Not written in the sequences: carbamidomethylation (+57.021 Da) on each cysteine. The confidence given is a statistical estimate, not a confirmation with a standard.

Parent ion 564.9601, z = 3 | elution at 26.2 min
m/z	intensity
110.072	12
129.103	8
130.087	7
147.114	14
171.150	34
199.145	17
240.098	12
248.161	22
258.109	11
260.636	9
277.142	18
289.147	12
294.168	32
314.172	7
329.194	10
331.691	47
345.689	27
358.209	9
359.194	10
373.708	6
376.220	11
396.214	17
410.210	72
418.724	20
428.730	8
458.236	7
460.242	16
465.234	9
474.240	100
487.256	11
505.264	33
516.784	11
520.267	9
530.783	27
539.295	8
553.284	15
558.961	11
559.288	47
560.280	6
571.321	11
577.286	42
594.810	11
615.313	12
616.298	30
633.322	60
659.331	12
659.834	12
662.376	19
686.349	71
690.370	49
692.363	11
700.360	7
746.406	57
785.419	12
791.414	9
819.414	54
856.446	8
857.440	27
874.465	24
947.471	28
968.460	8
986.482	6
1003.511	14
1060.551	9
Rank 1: HRPEGLEQLQEQTK (prob. 99%)
Elemental formula: C71H117N23O25
Precursor error: -0.4 ppm
Matched intensity: 75%
Cleavages seen: 11 of 13
Peak identities:
110.072	12	immonium H
129.103	8	y1-H2O
130.087	7	y1-NH3
147.114	14	y1
171.150	34	none
199.145	17	none
240.098	12	int EQ-H2O
248.161	22	y2
258.109	11	int EQ
260.636	9	b4(2+)
277.142	18	b2-NH3
289.147	12	b5(2+)
294.168	32	b2
314.172	7	none
329.194	10	none
331.691	47	none
345.689	27	b6(2+)
358.209	9	y3-H2O
359.194	10	y3-NH3
373.708	6	y6(2+)
376.220	11	y3
396.214	17	none
410.210	72	b7(2+)
418.724	20	none
428.730	8	y7-H2O(2+)
458.236	7	none
460.242	16	none
465.234	9	b8-H2O(2+)
474.240	100	b8(2+)
487.256	11	y4-H2O
505.264	33	y4
516.784	11	none
520.267	9	b4
530.783	27	b9(2+)
539.295	8	none
553.284	15	none
558.961	11	parent-H2O(3+)
559.288	47	parent-NH3(3+)
560.280	6	none
571.321	11	none
577.286	42	b5
594.810	11	b10(2+)
615.313	12	y5-H2O
616.298	30	y5-NH3
633.322	60	y5
659.331	12	b11(2+)
659.834	12	b11(2+) iso1
662.376	19	a6
686.349	71	none
690.370	49	b6
692.363	11	none
700.360	7	y12(2+)
746.406	57	y6
785.419	12	none
791.414	9	a7
819.414	54	b7
856.446	8	none
857.440	27	y7-NH3
874.465	24	y7
947.471	28	b8
968.460	8	none
986.482	6	y8-NH3
1003.511	14	y8
1060.551	9	b9

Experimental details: In terms of species, the sample is from Homo sapiens. Fragmentation = HCD.